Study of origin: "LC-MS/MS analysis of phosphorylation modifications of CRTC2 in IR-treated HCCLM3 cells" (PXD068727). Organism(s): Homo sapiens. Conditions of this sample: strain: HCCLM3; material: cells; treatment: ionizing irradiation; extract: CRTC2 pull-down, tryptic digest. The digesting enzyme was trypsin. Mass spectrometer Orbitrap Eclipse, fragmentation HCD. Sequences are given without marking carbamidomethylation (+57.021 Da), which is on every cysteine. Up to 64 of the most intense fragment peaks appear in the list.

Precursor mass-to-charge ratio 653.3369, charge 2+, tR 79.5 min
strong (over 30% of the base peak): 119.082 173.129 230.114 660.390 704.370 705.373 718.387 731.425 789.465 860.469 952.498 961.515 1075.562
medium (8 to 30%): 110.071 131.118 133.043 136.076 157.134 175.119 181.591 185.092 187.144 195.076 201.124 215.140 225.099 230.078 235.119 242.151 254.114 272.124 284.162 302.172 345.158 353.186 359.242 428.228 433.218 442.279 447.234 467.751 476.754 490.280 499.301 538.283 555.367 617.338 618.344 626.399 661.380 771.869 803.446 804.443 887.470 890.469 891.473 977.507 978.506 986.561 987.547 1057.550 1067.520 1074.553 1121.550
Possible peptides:
1. AICTEAGLMALR, very high, 99%
Modified residues: only the fixed ones | Formula: C54H96N16O17S2 | Monoisotopic mass: 1304.6581 Da | Precursor error: +0.9 ppm | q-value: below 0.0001 | Protein: 26S proteasome regulatory subunit 4 (PSMC1, P62191)
Peaks accounted for:
y(1)	175.119
y(3)	359.242
y(4)	490.280
y(6)	660.390
y(7)	731.425
y(8)	860.469
y(9)	961.515
y(10)	1121.550
b(3)	345.158
a(2)	157.134
internal-AGL	242.151
imm C(cam)	133.043